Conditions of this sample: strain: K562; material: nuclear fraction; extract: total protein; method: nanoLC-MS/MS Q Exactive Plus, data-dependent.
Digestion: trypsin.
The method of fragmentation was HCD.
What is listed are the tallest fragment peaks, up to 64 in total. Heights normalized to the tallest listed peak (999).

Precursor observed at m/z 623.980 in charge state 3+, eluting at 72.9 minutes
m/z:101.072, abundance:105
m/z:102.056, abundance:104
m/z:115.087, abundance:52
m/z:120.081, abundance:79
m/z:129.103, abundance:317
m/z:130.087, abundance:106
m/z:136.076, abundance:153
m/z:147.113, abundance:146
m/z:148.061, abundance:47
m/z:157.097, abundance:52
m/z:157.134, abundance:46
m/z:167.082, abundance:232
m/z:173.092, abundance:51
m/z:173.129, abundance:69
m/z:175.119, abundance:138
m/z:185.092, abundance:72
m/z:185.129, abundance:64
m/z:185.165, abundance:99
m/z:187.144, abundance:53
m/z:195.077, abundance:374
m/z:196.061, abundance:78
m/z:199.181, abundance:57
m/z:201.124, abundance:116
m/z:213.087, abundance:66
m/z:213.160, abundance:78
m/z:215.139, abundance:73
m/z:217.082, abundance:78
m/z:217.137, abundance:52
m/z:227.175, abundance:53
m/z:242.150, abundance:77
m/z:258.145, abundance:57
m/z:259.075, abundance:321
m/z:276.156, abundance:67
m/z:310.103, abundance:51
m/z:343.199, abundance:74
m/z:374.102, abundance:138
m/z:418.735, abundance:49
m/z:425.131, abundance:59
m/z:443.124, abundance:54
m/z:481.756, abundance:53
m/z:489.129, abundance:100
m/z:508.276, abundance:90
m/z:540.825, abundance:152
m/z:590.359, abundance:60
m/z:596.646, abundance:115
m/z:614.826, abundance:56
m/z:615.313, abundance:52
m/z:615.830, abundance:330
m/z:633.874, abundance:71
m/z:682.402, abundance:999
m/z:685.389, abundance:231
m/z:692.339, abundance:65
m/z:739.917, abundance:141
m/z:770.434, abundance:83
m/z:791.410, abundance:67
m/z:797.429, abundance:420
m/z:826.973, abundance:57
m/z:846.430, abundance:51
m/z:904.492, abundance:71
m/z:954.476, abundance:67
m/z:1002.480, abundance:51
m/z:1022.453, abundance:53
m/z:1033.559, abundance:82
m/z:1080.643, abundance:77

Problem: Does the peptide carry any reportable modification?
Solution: Yes, namely oxidation on M2.

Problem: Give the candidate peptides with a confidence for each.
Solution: EM[+15.9949]DDPSVGPKIPQALEK
Confidence: 99%

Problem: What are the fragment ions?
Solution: {"147.113": "y(1)", "276.156": "y(2)", "685.389": "y(6)", "343.199": "y(6)²⁺", "1080.643": "y(10)", "540.825": "y(10)²⁺", "590.359": "y(11)²⁺", "633.874": "y(12)²⁺", "682.402": "y(13)²⁺", "739.917": "y(14)²⁺", "797.429": "y(15)²⁺", "129.103": "y(1)-H2O", "130.087": "y(1)-NH3", "258.145": "y(2)-H2O", "213.087": "b(2)-CH4SO", "259.075": "b(2)-H2O", "374.102": "b(3)-H2O", "489.129": "b(4)-H2O", "102.056": "a(1)", "157.097": "int VG", "157.134": "int AL-CO", "167.082": "int PS-H2O", "185.092": "int PS", "185.129": "int AL", "101.072": "imm. Q"}

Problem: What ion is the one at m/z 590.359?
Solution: m/z 590.359, ion y(11)²⁺, the last 11 residues (VGPKIPQALEK), charge 2+.

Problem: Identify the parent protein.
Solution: Splicing factor 3B subunit 2 (SF3B2, Q13435), residues 259 to 275.

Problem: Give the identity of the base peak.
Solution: Identity of m/z 682.402: y(13)²⁺ - the last 13 residues (PSVGPKIPQALEK), charge 2+.